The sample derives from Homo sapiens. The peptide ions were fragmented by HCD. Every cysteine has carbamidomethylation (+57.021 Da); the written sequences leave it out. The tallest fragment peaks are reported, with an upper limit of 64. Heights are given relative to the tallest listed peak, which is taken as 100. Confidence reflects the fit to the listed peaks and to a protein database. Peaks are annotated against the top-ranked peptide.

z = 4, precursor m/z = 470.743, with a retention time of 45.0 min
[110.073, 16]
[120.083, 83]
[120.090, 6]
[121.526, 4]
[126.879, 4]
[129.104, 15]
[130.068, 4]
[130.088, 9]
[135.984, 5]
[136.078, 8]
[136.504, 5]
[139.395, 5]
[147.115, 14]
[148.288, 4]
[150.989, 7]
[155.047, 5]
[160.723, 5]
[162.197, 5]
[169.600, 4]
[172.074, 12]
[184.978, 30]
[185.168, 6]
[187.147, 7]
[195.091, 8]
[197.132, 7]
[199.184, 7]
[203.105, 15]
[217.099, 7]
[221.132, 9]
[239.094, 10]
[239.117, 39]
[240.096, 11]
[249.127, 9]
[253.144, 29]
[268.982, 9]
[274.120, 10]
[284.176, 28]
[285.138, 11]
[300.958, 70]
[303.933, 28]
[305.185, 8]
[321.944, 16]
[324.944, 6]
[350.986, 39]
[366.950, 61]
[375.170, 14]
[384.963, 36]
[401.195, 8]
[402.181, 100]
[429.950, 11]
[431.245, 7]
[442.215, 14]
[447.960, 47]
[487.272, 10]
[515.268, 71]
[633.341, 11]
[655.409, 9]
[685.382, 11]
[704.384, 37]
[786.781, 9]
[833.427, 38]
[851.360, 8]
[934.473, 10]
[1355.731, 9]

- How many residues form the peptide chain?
  16 residues.

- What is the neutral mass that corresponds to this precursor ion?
  First m/z − 1.00728, then × 4: 1878.943 Da.

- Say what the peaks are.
  147.115 = y1+ +K; 284.176 = y2+ +H; 431.245 = y3+ +F; 633.341 = y5+ +TT; 704.384 = y6+ +A; 833.427 = y7+ +E; 934.473 = y8+ +T; 239.117 = b2+ +TH; 402.181 = b3+ +Y; 515.268 = b4+ +L; 685.382 = b6+ +LG; 129.104 = y1-H2O+; 130.088 = y1-NH3+; 487.272 = a4+; 172.074 = int GN; 203.105 = int TT; 221.132 = int FT-CO; 249.127 = int FT; 285.138 = int FH; 110.073 = H immonium; 120.083 = F immonium; 136.078 = Y immonium

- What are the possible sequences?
  THYLLGNFTEATTFHK
Est. probability: 99%
Not ruled out: none close